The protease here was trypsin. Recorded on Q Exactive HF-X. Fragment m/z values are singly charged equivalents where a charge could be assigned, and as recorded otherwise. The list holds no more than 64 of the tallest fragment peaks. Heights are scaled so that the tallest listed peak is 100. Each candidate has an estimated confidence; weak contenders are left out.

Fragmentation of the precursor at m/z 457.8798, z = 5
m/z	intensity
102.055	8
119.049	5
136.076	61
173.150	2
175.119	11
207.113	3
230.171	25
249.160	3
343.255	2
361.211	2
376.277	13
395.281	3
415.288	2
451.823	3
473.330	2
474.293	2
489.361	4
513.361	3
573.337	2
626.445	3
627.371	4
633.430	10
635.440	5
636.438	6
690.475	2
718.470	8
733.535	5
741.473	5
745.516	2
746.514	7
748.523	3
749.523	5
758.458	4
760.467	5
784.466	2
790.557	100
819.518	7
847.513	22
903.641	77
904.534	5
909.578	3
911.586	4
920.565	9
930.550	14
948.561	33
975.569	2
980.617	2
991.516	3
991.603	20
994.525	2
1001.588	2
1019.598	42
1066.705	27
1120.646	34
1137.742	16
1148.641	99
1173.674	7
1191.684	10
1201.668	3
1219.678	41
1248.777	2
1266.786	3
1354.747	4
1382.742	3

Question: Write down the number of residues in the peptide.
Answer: 12 residues long.

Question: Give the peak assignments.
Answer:
376.28	y1 +K[TMT6plex]
733.54	y2 +K[TMT6plex]
790.56	y3 +G
903.64	y4 +L
1066.71	y5 +Y
1137.74	y6 +A
1266.79	y7 +E
784.47	y10++ +ETA
361.21	b1 +[TMT6plex]-M
718.47	b2 +K[TMT6plex]
847.51	b3 +E
948.56	b4 +T
1019.60	b5 +A
1148.64	b6 +E
1219.68	b7 +A
1382.74	b8 +Y
1248.78	y7-H2O
930.55	b4-H2O
1001.59	b5-H2O
1201.67	b7-H2O
690.48	a2
819.52	a3
920.57	a4
991.60	a5
1120.65	a6
1191.68	a7
1354.75	a8
415.29	int. GK[TMT6plex]
102.06	imm(E)
136.08	imm(Y)
230.17	intact tag

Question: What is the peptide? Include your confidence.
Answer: [TMT6plex]-MK[TMT6plex]ETAEAYLGK[TMT6plex]K[TMT6plex] [very strong, 99%]

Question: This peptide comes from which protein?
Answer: Endoplasmic reticulum chaperone BiP (HSPA5, P11021), residues 153 to 164.